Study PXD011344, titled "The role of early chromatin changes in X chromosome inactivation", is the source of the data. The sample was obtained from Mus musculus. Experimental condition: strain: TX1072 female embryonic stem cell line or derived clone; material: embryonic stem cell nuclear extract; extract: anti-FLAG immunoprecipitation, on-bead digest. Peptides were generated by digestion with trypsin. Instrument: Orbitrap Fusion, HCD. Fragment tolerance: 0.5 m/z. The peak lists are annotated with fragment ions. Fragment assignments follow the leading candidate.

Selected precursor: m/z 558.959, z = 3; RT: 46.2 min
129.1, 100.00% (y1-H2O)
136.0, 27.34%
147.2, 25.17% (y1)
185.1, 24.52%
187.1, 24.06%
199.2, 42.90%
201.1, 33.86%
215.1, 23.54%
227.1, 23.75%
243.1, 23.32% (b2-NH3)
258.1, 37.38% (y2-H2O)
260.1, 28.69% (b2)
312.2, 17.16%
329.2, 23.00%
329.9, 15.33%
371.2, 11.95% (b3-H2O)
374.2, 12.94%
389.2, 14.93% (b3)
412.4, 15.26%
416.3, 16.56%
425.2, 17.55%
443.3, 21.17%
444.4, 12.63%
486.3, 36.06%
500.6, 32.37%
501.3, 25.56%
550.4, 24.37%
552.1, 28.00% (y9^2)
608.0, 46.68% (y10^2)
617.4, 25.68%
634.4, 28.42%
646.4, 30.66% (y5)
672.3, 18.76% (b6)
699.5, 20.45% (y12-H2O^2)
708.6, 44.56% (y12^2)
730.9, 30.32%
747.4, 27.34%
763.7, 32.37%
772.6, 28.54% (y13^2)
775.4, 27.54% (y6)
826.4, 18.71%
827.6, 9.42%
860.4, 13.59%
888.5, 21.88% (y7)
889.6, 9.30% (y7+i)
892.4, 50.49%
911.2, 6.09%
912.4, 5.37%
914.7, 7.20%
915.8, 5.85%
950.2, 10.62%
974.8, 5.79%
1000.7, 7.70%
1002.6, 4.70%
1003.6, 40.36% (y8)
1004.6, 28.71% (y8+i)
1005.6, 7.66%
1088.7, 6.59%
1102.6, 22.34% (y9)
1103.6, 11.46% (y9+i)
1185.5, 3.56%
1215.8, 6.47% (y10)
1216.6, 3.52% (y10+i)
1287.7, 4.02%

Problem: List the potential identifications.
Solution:
  MQEALVDLELEKEK - confident